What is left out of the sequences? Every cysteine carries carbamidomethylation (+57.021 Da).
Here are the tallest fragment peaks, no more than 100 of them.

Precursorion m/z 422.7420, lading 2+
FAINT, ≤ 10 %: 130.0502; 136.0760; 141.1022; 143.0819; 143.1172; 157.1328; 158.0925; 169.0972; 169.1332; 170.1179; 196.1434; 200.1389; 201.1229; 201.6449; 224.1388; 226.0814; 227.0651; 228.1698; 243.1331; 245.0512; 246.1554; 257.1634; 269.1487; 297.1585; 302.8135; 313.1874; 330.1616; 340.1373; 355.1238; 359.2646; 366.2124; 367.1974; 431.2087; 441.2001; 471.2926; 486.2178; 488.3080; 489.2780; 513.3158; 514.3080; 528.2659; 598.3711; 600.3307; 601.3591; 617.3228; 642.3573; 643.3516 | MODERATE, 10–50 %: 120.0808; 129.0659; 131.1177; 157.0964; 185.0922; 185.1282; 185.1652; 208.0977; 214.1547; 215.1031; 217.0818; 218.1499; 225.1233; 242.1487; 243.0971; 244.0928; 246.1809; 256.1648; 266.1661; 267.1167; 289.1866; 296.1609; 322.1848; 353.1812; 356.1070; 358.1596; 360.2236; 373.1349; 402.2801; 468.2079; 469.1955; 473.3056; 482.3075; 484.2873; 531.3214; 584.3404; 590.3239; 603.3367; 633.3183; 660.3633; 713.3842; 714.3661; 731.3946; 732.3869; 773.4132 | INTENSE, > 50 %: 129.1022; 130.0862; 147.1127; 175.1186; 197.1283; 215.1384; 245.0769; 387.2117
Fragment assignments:
mz,ion
147.1127,y1
246.1809,y2
359.2646,y3
488.3080,y4
603.3367,y5
731.3946,y6
242.1487,b2
486.2178,b4
129.1022,y1-H2O
130.0862,y1-NH3
228.1698,y2-H2O
713.3842,y6-H2O
714.3661,y6-NH3
224.1388,b2-H2O
225.1233,b2-NH3
468.2079,b4-H2O
469.1955,b4-NH3
214.1547,a2
Call: LQDELVK
Conf.: 99%
Modified residues: none
Calculated mass: 843.4702 Da
Protein match: Protease 3 (ptrA, B4F2F8)
Position in protein: 215-221
Stretches of unproven order: none

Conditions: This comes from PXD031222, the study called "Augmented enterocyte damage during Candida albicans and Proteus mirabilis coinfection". Organisms in this study: Candida albicans and Proteus mirabilis HI4320. Sample details: strain: HI4320; medium: KBM cell culture medium; treatment: none (unconditioned medium); time: 5 h. Protease for the digest: trypsin. Analysis was carried out on Q Exactive HF.